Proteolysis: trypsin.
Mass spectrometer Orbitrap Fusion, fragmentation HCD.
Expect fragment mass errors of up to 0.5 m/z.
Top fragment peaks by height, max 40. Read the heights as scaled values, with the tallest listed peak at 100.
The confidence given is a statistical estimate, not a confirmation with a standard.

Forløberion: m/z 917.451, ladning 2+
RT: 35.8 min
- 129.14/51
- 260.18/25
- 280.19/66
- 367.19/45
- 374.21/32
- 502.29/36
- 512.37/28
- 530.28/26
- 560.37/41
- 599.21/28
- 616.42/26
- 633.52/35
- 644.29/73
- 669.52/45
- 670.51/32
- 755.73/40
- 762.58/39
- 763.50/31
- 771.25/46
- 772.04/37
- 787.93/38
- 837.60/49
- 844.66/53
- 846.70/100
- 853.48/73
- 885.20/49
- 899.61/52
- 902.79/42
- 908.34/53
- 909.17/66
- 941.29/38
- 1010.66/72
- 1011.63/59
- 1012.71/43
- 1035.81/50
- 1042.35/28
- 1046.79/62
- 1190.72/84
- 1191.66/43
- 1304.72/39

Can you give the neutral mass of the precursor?
1832.887 Da; that is (m/z − 1.00728) times 2.

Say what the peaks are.
129.14 [y(1)-H2O], 260.18 [y(2)], 280.19 [b(3)], 367.19 [b(4)], 374.21 [y(3)], 502.29 [a(5)], 512.37 [b(5)-H2O], 530.28 [b(5)], 560.37 [y(4)], 616.42 [a(6)], 644.29 [b(6)], 787.93 [b(13)^2], 844.66 [b(14)^2], 846.70 [y(13)^2], 908.34 [precursor-H2O^2], 1190.72 [y(9)], 1191.66 [y(9) isotope], 1304.72 [y(10)]

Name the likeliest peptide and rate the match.
1. AAHSYNPKEFEWNLK: 99%

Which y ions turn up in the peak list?
y2, y3, y4, y9, y10 and y13.